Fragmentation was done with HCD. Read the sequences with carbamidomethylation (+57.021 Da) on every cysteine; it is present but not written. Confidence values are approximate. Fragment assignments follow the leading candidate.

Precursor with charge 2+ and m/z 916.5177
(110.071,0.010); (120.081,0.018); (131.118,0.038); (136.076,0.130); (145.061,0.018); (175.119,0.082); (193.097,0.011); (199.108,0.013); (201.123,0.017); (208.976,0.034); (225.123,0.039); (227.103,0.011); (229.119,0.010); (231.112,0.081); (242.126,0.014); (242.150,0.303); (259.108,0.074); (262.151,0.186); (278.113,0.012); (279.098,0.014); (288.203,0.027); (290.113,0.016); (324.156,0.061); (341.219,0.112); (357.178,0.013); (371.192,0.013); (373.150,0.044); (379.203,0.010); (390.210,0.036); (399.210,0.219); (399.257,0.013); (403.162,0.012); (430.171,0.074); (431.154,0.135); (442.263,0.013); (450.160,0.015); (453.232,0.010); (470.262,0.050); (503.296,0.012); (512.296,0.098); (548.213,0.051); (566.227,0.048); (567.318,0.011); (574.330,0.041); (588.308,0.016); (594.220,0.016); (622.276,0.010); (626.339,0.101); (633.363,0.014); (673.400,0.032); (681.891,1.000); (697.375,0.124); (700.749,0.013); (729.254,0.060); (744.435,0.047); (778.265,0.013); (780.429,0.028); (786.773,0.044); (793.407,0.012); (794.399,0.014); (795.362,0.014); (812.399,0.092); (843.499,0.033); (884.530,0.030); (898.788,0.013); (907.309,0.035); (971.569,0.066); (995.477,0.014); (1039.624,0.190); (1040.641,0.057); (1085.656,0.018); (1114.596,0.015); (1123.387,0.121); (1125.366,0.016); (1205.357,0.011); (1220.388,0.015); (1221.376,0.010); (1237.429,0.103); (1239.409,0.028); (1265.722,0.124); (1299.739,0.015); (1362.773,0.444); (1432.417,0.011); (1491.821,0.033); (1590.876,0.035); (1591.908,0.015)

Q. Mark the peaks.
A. y1 at 175.119, y2 at 262.151, y4 at 390.210, y5 at 503.296, y6 at 574.330, y7 at 673.400, y8 at 744.435, y9 at 843.499, y11 at 1039.624, y13 at 1265.722, y13²⁺ at 633.363, y14 at 1362.773, y14²⁺ at 681.891, y15 at 1491.821, y16 at 1590.876, b2 at 242.150, b3 at 341.219, b4 at 470.262, b5 at 567.318, b7 at 793.407, b2-NH3 at 225.123, b4-NH3 at 453.232, a4 at 442.263, int EP-CO at 199.108, int VE-CO at 201.123, int EP at 227.103, int VE at 229.119, int EPP at 324.156, int QVE at 357.178

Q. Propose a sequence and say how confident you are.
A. LQVEPPEPVVAVALGASR, probability 99%

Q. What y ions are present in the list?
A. y1, y2, y4, y5, y6, y7, y8, y9, y11, y13, y14, y15 and y16.